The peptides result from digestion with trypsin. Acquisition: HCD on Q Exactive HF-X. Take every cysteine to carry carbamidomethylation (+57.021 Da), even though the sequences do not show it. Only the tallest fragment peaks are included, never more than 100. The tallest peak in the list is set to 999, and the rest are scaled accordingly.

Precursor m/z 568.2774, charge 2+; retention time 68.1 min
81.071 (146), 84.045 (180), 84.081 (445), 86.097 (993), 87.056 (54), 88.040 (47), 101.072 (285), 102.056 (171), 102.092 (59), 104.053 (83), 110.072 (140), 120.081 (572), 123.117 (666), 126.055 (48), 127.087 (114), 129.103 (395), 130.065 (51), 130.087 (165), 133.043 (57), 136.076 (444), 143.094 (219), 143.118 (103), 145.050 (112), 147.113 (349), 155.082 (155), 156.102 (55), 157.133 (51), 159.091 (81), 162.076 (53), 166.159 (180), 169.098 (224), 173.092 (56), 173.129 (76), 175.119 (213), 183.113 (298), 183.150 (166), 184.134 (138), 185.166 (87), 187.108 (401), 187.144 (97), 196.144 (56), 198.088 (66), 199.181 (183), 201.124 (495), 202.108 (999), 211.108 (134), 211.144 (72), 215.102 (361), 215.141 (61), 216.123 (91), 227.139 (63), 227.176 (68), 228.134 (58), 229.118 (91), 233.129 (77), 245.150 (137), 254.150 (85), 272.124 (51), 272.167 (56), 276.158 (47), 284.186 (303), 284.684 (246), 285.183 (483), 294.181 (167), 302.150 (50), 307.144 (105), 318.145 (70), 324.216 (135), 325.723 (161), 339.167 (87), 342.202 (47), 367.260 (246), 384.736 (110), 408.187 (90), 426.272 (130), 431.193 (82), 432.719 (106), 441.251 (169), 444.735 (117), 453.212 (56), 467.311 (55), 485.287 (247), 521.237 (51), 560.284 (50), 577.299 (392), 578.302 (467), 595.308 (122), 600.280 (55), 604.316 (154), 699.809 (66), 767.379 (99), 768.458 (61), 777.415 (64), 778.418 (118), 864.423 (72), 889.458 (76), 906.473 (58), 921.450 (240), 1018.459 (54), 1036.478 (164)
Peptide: VDGPYYFFK - 99%
Mods: none | Cleavages seen: 8 of 8 | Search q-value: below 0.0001 | Precursor neutral mass: 1134.540 Da
Fragment assignments: {"y1": 147.113, "y2": 294.181, "y3": 441.251, "y4": 604.316, "y5": 767.379, "y6": 864.423, "y6^2+": 432.719, "y7": 921.450, "y8": 1036.478, "b2": 215.102, "b3": 272.124, "y1-H2O": 129.103, "y1-NH3": 130.087, "y8-H2O": 1018.459, "a2": 187.108, "internal GPY": 318.145, "Imm-K-NH3": 84.081, "Imm-D": 88.040, "Imm-F": 120.081, "Imm-Y": 136.076}